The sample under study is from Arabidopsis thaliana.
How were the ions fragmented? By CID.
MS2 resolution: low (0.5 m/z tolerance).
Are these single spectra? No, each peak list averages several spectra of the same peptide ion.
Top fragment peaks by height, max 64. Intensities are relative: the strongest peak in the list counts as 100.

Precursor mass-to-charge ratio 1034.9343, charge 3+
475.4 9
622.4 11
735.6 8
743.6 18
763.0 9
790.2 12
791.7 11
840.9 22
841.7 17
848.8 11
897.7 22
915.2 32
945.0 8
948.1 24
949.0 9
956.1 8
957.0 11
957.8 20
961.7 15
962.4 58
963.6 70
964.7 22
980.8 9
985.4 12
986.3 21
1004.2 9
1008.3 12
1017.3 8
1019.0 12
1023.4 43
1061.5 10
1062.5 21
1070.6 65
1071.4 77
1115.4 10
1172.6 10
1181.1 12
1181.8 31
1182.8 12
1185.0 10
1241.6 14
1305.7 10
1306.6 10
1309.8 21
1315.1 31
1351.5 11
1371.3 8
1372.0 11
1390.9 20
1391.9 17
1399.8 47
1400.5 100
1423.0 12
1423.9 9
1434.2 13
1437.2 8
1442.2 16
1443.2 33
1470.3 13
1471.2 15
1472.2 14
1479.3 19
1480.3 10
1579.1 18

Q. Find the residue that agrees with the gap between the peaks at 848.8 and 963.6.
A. Gap: 114.8 | Match: aspartate (D) | Residue mass: 115.0

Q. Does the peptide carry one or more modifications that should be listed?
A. Yes, modified as follows: an iTRAQ 8-plex tag on the N-terminus and an iTRAQ 8-plex tag on K7.

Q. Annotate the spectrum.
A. 475.4 [y13^3+ or b2], 735.6 [b4], 743.6 [y7], 790.2 [y15^2+], 791.7 [b9^2+], 848.8 [b5], 897.7 [b11^2+], 957.8 [y9], 961.7 [b12^2+], 963.6 [b6], 964.7 [b6 isotope], 1070.6 [y17^2+], 1115.4 [b15-H2O^2+], 1181.1 [b16^2+], 1181.8 [y11], 1182.8 [y11 isotope], 1185.0 [y19^2+], 1241.6 [y20^2+], 1309.8 [y12], 1315.1 [y21^2+], 1351.5 [b19^2+], 1423.0 [y13], 1423.9 [y13 isotope], 1579.1 [y15]

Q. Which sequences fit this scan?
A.
1. (itraq8)-GLFIIDK(itraq8)EGVIQHSTINNLGIGR (99%)